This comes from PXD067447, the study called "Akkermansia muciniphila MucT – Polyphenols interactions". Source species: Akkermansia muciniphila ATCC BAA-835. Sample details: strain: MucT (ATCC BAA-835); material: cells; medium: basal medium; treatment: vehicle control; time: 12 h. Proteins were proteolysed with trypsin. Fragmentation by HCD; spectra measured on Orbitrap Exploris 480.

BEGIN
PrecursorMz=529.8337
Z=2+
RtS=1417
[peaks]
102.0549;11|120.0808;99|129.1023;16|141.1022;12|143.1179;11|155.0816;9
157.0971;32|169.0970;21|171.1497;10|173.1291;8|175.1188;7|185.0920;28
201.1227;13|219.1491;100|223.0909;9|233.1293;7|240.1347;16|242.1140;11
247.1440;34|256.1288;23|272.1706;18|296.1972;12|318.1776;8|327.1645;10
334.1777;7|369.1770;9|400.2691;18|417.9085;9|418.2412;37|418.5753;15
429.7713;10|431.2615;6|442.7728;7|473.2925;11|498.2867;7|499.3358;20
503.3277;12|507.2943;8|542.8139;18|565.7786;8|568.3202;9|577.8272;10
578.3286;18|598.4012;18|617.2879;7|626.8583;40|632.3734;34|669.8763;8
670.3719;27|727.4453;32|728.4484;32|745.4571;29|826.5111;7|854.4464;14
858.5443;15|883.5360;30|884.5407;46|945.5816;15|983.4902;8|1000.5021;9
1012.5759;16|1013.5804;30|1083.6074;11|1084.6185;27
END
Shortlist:
1) LSLLETVRK (confidence 99%)
Chemical formula: C47H87N13O14
Monoisotopic mass: 1057.6495 Da
Matched intensity: 18%
Cleavages seen: 5 of 8
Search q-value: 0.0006
Neutral mass: 1057.653 Da
Stretches of unproven order: T6-K9
Identified fragments:
* 632.3734 = y5
* 727.4453 = y6-H2O
* 745.4571 = y6
* 129.1023 = y1-H2O
* 858.5443 = y7
* 945.5816 = y8
* 201.1227 = b2
* 296.1972 = b3-H2O
* 503.3277 = y4
* 102.0549 = immonium E
* 473.2925 = y8 2+
* 429.7713 = y7 2+
* 173.1291 = a2
Further peaks fit a co-eluting peptide: FVSPAAEGVEVVKPR, charge 3, m/z 528.96; its peaks: y1 175.1188, b2 247.1440, y2 272.1706, b3 334.1777, y3 400.2691, y4 499.3358, y5 598.4012, y7 826.5111, y8 883.5360, y9 1012.5759